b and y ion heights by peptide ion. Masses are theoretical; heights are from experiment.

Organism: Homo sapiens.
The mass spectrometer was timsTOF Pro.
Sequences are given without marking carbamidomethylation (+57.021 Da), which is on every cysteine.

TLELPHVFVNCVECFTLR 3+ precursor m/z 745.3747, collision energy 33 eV
344.18:45.5 b(3),
536.32:49.1 y(4),
575.82:61.8 b(10) 2+,
691.38:44.2 b(6),
696.35:81.2 y(5),
790.45:38.8 b(7),
825.39:93.3 y(6),
889.43:43.0 y(14) 2+,
924.46:100.0 y(7),
1010.49:38.2 y(16) 2+,
1084.49:14.6 y(8),
1198.53:23.0 y(9),
1297.60:33.3 y(10)

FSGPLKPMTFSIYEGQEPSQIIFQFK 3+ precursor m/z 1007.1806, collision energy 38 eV
502.27:63.1 b(5),
554.31:98.2 y(9) 2+,
569.31:92.8 y(4),
682.39:64.8 y(5),
682.86:100.0 y(11) 2+,
735.38:91.9 b(13) 2+,
795.48:8.1 y(6),
828.41:59.5 b(15) 2+,
858.45:36.9 b(8),
892.44:59.5 b(16) 2+,
956.96:70.3 b(17) 2+,
1107.62:73.9 y(9),
1306.69:28.8 b(12),
1364.71:75.7 y(23) 2+,
1364.72:59.5 y(11)

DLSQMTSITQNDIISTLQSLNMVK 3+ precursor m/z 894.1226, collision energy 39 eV
444.21:51.1 b(4),
491.26:67.6 y(4),
617.35:100.0 y(11) 2+,
676.30:92.8 b(6),
691.38:40.3 y(6),
763.33:28.8 b(7),
819.44:42.5 y(7),
876.41:80.6 b(8),
977.46:39.6 b(9),
1033.57:48.9 y(9),
1120.60:37.4 y(10),
1233.69:79.8 y(11)

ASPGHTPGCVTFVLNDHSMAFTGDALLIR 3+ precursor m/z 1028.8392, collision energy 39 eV
288.20:27.6 y(2),
401.29:24.5 y(3),
450.21:65.0 b(5),
533.24:45.9 b(11) 2+,
551.26:100.0 b(6),
585.41:31.9 y(5),
606.78:63.0 b(12) 2+,
656.31:35.0 b(13) 2+,
700.44:24.5 y(6),
705.33:52.1 b(8),
716.37:33.9 y(13) 2+,
757.46:35.4 y(7),
773.89:76.7 y(14) 2+,
830.91:46.7 y(15) 2+,
858.50:28.0 y(8),
865.36:41.2 b(9),
887.45:19.5 y(16) 2+,
895.92:29.2 b(17) 2+,
936.99:17.9 y(17) 2+,
939.43:30.0 b(18) 2+,
964.43:10.5 b(10),
1004.95:46.3 b(19) 2+,
1005.57:78.2 y(9),
1010.52:22.2 y(18) 2+,
1040.47:21.4 b(20) 2+,
1061.04:25.3 y(19) 2+,
1065.48:12.5 b(11),
1076.61:63.4 y(10),
1114.01:29.6 b(21) 2+,
1164.53:24.1 b(22) 2+,
1190.59:31.5 y(21) 2+,
1207.65:25.7 y(11),
1212.55:31.9 b(12),
1219.10:28.0 y(22) 2+,
1250.55:24.1 b(24) 2+,
1267.63:35.0 y(23) 2+,
1294.68:40.1 y(12),
1311.61:22.6 b(13),
1318.15:45.5 y(24) 2+,
1386.68:56.4 y(25) 2+,
1399.16:14.8 b(27) 2+,
1415.19:16.0 y(26) 2+,
1431.74:17.1 y(13),
1546.77:30.0 y(14)

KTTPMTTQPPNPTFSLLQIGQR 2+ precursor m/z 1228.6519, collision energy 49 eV
473.28:77.6 y(4),
601.34:90.5 y(5),
714.43:65.5 y(6),
761.39:62.9 b(7),
889.44:95.7 b(8),
1197.59:100.0 b(11),
1567.86:37.9 y(14)